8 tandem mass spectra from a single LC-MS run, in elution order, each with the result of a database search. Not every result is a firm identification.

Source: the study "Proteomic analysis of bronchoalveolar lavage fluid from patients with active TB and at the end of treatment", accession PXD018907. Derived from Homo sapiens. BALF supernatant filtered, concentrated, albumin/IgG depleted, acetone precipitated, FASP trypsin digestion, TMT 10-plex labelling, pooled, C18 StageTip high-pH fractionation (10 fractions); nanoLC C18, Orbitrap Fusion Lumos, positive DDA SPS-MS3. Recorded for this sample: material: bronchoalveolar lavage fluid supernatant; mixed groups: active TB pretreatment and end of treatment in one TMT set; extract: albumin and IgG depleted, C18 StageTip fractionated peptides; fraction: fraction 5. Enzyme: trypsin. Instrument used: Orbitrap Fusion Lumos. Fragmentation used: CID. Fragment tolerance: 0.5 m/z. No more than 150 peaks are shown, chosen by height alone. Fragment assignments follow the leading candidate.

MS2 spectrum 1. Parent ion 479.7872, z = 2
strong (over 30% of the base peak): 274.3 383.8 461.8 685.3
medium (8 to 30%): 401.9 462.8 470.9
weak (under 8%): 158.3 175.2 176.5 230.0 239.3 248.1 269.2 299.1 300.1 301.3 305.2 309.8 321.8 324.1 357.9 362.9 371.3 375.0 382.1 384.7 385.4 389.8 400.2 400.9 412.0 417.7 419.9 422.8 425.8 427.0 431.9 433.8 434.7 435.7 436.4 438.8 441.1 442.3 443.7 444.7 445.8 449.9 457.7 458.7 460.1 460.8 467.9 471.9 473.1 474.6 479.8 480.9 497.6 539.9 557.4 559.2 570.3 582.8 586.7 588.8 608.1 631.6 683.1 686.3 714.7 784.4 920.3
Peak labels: no assignments
Top hit: unassigned

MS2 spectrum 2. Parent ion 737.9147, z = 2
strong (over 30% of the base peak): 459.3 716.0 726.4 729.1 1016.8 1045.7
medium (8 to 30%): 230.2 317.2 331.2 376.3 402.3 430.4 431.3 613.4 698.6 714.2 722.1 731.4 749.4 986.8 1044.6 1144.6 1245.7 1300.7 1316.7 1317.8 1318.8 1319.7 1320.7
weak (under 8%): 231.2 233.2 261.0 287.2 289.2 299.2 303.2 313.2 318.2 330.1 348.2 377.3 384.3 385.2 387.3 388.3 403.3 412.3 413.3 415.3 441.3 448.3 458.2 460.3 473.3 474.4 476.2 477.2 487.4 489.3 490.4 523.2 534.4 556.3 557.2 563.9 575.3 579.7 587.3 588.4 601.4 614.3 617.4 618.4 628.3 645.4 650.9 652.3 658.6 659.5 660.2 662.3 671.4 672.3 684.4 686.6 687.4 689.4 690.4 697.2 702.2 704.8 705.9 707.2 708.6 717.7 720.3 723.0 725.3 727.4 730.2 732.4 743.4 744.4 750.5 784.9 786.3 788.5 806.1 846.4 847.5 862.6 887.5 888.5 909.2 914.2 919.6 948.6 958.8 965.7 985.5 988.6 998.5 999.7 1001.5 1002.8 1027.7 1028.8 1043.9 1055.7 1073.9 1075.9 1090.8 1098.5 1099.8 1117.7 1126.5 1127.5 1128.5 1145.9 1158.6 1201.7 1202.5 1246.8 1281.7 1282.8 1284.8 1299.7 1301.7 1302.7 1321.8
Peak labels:
y9	1016.8
p-H2O++	729.1
b5	726.4
b2	459.3
y6	749.4
y10	1144.6
b1	331.2
y6-H2O	731.4
y3	402.3
b4	613.4
b10	1300.7
b2-H2O	441.3
y4	489.3
b9	1201.7
y8	919.6
b5 isotope	727.4
a1	303.2
y6 isotope	750.5
b10 isotope	1301.7
y4 isotope	490.4
b10-H2O	1282.8
y5	652.3
b4 isotope	614.3
b9 isotope	1202.5
Top hit: [+229.1629]-TQPGLPYSQVR
Probability: 99%
Theoretical neutral mass: 1473.8143 Da | Residues the ladder does not order: none

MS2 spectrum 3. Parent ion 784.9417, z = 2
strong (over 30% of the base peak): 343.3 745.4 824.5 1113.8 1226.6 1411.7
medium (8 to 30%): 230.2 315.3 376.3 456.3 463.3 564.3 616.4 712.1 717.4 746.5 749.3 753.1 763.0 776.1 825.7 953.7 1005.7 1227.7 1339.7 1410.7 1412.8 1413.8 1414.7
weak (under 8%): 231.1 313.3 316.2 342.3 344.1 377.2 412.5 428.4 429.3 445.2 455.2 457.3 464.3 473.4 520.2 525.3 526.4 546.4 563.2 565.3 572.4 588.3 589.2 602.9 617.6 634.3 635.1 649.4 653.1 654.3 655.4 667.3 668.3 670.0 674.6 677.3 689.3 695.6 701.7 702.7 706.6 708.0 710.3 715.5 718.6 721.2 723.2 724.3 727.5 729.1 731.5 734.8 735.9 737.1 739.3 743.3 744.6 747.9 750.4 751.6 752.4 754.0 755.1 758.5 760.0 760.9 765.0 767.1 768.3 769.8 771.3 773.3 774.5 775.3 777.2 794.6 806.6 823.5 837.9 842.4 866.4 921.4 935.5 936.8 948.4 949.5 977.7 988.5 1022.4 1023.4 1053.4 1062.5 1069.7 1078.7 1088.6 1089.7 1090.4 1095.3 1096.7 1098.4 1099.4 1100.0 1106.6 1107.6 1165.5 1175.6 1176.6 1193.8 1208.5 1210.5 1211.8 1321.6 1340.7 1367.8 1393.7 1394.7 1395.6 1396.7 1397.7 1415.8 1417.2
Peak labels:
y5	824.5
b4	745.4
y7	1113.8
b1	343.3
y8	1226.6
b2	456.3
y6	953.7
b3	616.4
a4	717.4
p-H2O++	776.1
y2	463.3
y3	564.3
y8 isotope	1227.7
a1	315.3
b4 isotope	746.5
y1	376.3
b6	1005.7
y6-H2O	935.5
b7	1106.6
a2	428.4
y7-NH3	1096.7
a3	588.3
y5-H2O	806.6
b5	842.4
b2 isotope	457.3
b8-H2O	1175.6
b7-H2O	1088.6
y2 isotope	464.3
y3 isotope	565.3
b7 isotope	1107.6
y1 isotope	377.2
b8-H2O isotope	1176.6
b7-H2O isotope	1089.7
Top hit: [+229.1629]-LIC[+57.0215]EPYTSK[+229.1629]
Probability: 99%
Theoretical neutral mass: 1567.8686 Da | Residues the ladder does not order: none

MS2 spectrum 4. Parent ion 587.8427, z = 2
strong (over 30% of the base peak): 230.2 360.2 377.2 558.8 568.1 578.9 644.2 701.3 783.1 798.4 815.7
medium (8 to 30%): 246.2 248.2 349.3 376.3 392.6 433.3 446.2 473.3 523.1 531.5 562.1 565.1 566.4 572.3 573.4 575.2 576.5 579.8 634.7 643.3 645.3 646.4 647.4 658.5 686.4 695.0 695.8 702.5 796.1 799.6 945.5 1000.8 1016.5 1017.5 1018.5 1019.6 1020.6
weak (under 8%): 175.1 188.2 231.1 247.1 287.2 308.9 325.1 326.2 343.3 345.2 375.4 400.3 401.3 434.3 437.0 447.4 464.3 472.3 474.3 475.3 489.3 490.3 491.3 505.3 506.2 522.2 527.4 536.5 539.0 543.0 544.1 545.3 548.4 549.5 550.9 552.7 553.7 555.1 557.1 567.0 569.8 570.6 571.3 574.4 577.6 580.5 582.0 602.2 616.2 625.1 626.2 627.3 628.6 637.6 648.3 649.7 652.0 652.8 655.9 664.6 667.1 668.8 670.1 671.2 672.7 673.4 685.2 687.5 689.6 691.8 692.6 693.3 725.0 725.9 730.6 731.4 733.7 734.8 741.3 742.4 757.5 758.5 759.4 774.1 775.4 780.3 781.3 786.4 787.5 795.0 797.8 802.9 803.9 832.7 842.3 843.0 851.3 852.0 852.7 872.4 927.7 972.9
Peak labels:
y7	798.4
y6	701.3
b1	377.2
p-H2O++	578.9
y3	360.2
y6 isotope	702.5
y7 isotope	799.6
b3	573.4
a1	349.3
b4	686.4
a2	446.2
b6	872.4
y1	175.1
y4	489.3
b3 isotope	574.4
b4 isotope	687.5
Top hit: [+229.1629]-FPVLEGQR
Probability: 95%
Theoretical neutral mass: 1173.6709 Da | Residues the ladder does not order: none

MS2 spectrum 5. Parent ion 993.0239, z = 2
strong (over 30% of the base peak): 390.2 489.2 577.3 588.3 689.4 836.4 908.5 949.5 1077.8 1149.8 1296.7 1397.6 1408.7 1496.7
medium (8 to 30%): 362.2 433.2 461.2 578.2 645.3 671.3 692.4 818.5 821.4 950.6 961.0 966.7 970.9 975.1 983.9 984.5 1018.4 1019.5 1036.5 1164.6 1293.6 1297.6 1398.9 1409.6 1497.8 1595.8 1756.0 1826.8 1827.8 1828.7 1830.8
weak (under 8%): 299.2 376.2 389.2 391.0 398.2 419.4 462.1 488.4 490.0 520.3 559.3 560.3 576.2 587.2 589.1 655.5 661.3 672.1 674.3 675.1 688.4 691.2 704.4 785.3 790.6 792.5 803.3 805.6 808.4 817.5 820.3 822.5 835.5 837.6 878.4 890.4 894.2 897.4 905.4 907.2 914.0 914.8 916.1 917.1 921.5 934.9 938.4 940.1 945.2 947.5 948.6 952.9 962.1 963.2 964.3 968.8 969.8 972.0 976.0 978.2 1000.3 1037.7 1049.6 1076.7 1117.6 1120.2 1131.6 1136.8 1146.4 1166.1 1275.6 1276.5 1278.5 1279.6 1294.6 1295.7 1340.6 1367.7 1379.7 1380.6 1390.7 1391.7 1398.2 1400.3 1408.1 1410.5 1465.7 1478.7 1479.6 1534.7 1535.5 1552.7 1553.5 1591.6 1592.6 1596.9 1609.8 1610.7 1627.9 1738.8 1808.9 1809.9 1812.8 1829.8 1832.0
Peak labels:
y4	577.3
b10	1408.7
y7	908.5
y11	1397.6
y9	1149.8
b3	588.3
b6	949.5
b4	689.4
b5	836.4
b2	489.2
y12	1496.7
y10	1296.7
b1	390.2
y8-NH3	1019.5
b5-H2O	818.5
b10 isotope	1409.6
y8	1036.5
y5	692.4
y13	1595.8
a1	362.2
y6	821.4
a2	461.2
y12 isotope	1497.8
b9	1293.6
b4-H2O	671.3
p-H2O++	983.9
y10 isotope	1297.6
y2	433.2
y4 isotope	578.2
b6 isotope	950.6
b8	1164.6
y11-H2O	1379.7
a5	808.4
b12	1552.7
y3	520.3
b3 isotope	589.1
a6	921.5
b9-H2O	1275.6
y1	376.2
y7-H2O	890.4
b11	1465.7
y4-H2O	559.3
b5 isotope	837.6
a4	661.3
y13 isotope	1596.9
b10-NH3	1391.7
y8 isotope	1037.7
y5-H2O	674.3
b13	1609.8
b9 isotope	1294.6
b9-H2O isotope	1276.5
y9-H2O	1131.6
b10-H2O	1390.7
y12-H2O	1478.7
a7	1049.6
b12 isotope	1553.5
y12-H2O isotope	1479.6
b4-H2O isotope	672.1
y6 isotope	822.5
b1 isotope	391.0
b13 isotope	1610.7
Top hit: [+229.1629]-C[+57.0215]VVTFLQSEDGSGK[+229.1629]
Probability: 99%
Theoretical neutral mass: 1984.0341 Da | Residues the ladder does not order: none

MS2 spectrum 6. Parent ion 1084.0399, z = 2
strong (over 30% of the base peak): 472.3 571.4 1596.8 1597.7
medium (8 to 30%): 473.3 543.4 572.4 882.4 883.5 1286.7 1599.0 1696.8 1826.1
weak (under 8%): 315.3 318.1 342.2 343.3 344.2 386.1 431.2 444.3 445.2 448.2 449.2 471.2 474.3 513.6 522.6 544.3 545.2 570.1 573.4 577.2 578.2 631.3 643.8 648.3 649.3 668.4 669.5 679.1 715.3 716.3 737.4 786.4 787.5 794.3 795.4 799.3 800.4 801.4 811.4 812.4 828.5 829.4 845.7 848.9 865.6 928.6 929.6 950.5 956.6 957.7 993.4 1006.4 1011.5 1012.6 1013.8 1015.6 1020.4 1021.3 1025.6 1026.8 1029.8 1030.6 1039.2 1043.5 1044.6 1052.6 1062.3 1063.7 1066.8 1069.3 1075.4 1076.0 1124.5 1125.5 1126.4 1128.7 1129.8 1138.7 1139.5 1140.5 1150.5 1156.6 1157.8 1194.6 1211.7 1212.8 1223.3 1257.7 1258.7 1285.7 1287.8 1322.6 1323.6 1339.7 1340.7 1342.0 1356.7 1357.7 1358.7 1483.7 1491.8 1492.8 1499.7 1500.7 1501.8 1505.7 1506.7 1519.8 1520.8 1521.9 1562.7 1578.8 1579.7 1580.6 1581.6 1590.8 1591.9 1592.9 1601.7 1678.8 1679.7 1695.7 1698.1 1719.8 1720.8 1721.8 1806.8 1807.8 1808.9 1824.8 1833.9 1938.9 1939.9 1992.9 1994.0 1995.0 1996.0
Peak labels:
b2	472.3
y13	1596.8
b3	571.4
b2 isotope	473.3
y7	882.4
b3 isotope	572.4
a3	543.4
a2	444.3
b1	343.3
b9	1285.7
y8	1011.5
y3	448.2
y14	1695.7
y10	1211.7
y6	811.4
b6	956.6
y13-NH3	1579.7
y5	648.3
y13-NH3 isotope	1580.6
b10	1356.7
y13++	799.3
y9	1124.5
y6 isotope	812.4
b7	1043.5
b11	1519.8
y15	1824.8
a1	315.3
y5 isotope	649.3
y3 isotope	449.2
Top hit: [+229.1629]-LEVPC[+57.0215]QSLEAYAELC[+57.0215]R
Probability: 99%
Theoretical neutral mass: 2166.0652 Da | Residues the ladder does not order: P4-Q6, A12-E13, L14-R16

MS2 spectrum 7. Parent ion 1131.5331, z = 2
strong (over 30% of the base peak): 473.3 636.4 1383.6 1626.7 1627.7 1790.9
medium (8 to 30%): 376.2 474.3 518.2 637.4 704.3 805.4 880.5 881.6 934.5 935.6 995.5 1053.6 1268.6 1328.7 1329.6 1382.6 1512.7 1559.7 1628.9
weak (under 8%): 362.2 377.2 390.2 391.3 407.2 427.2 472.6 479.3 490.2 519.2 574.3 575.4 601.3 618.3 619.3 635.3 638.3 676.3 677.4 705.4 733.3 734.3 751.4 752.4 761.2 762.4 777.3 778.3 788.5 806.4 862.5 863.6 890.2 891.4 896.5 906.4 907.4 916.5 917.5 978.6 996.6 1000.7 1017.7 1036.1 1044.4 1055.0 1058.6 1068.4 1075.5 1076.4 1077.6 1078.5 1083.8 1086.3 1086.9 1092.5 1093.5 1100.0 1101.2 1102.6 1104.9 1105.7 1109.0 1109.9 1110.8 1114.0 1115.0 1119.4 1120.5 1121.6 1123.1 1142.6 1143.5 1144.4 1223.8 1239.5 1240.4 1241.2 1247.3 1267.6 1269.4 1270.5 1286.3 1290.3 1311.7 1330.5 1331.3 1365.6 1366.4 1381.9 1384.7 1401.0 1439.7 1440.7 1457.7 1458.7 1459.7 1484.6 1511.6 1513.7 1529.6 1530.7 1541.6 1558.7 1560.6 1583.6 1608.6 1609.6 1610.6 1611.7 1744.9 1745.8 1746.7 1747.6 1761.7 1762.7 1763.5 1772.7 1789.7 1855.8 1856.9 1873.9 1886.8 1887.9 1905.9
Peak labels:
y3	636.4
b10	1626.7
y2	473.3
b5	934.5
y5	880.5
y3 isotope	637.4
b8	1382.6
y1	376.2
b5 isotope	935.6
y5 isotope	881.6
y8	1328.7
y2 isotope	474.3
y6	995.5
b3	704.3
b4	805.4
b2	518.2
b7	1267.6
y6 isotope	996.6
b11	1789.7
y3-H2O	618.3
y4	751.4
y10	1558.7
b10-NH3	1609.6
b9	1511.6
a3	676.3
b1	390.2
b6	1120.5
y7	1142.6
y5-H2O	862.5
b5-H2O	916.5
y9	1457.7
b10-NH3 isotope	1610.6
b3 isotope	705.4
y1 isotope	377.2
b2 isotope	519.2
a6	1092.5
y11	1744.9
a2	490.2
a5	906.4
b10-H2O	1608.6
a1	362.2
y5-H2O isotope	863.6
b1 isotope	391.3
Top hit: [+229.1629]-C[+57.0215]QWTEWFDEDYPK[+229.1629]
Probability: 99%
Theoretical neutral mass: 2261.0505 Da | Residues the ladder does not order: none

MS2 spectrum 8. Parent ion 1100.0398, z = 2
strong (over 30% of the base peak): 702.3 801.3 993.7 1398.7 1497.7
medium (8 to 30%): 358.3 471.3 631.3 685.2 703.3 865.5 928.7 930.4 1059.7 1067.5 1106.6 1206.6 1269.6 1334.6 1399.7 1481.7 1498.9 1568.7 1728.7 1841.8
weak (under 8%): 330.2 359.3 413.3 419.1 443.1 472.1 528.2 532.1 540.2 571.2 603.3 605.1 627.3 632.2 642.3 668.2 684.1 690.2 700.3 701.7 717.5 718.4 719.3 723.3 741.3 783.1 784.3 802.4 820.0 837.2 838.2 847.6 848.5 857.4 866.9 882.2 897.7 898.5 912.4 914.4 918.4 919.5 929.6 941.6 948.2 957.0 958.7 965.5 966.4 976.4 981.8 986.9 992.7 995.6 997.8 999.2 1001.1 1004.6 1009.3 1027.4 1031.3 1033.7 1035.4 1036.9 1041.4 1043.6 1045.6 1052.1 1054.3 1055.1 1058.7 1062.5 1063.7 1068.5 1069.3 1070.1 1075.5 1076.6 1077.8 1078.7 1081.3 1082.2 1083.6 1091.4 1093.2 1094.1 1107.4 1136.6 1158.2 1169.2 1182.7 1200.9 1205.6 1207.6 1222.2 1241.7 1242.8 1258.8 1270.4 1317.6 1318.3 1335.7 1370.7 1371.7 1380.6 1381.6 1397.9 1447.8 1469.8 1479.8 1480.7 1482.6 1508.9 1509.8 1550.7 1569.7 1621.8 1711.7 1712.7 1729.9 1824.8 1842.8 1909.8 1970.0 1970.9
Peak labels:
b10	1497.7
y5	702.3
b9	1398.7
b6	993.7
y6	801.3
y14	1841.8
y13	1728.7
y9	1206.6
b7	1106.6
b9 isotope	1399.7
b8	1269.6
y12	1568.7
y11	1481.7
b5	865.5
y5-NH3	685.2
y7	930.4
y10	1334.6
b1	358.3
y5 isotope	703.3
b2	471.3
b3	631.3
a6	965.5
y6 isotope	802.4
b4	718.4
y13 isotope	1729.9
y14 isotope	1842.8
b7 isotope	1107.4
a3	603.3
b5-H2O	847.6
a10	1469.8
b9-NH3	1381.6
y12 isotope	1569.7
y9 isotope	1207.6
a9	1370.7
y13-NH3	1711.7
y11 isotope	1482.6
b10-NH3	1480.7
b4-H2O	700.3
a1	330.2
b9-H2O	1380.6
b3 isotope	632.2
y10-NH3	1317.6
b4 isotope	719.3
y6-NH3	784.3
b1 isotope	359.3
y10 isotope	1335.7
y13-NH3 isotope	1712.7
Top hit: [+229.1629]-QLC[+57.0215]SFQIYEVPWEDR
Probability: 99%
Theoretical neutral mass: 2198.0669 Da | Residues the ladder does not order: P11-R15